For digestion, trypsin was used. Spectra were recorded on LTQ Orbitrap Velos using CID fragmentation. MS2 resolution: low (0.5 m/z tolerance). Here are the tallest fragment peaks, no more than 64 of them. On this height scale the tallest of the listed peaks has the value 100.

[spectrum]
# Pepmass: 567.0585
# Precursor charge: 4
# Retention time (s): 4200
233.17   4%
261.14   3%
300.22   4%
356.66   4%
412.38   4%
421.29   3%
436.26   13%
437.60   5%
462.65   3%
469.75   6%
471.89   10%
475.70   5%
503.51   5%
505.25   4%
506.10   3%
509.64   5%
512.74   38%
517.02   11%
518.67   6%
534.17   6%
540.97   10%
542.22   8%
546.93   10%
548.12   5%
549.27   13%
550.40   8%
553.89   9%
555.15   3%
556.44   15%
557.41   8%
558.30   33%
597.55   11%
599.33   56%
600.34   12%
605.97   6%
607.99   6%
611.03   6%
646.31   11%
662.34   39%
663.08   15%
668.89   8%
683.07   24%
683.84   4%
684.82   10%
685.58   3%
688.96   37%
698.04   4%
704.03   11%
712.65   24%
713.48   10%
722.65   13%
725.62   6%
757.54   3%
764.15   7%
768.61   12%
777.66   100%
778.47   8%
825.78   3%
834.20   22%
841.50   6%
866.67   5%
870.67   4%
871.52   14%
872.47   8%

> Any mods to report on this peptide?
No, none.

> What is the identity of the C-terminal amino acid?
R (arginine).

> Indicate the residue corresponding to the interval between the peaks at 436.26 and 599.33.
The step is 163.07; tyrosine (Y) has residue mass 163.06 and matches it.

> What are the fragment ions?
436.26 = y3+ +NFR, 599.33 = y4+ +Y, 841.50 = y6+ +EI, 471.89 = y7++ +T, 757.54 = b7+, 870.67 = b8+ +L, 605.97 = b11++ +KDP, 662.34 = b12++ +L, 777.66 = b14++ +TE, 834.20 = b15++ +I, 704.03 = b13-H2O++, 768.61 = b14-H2O++, 556.44 = b15+++ or b5-NH3+, 712.65 = y5+ or b13++, 600.34 = y4+ 13C

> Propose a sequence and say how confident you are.
* DKLESLALKDPLTEIYNFR (prob. 0.99)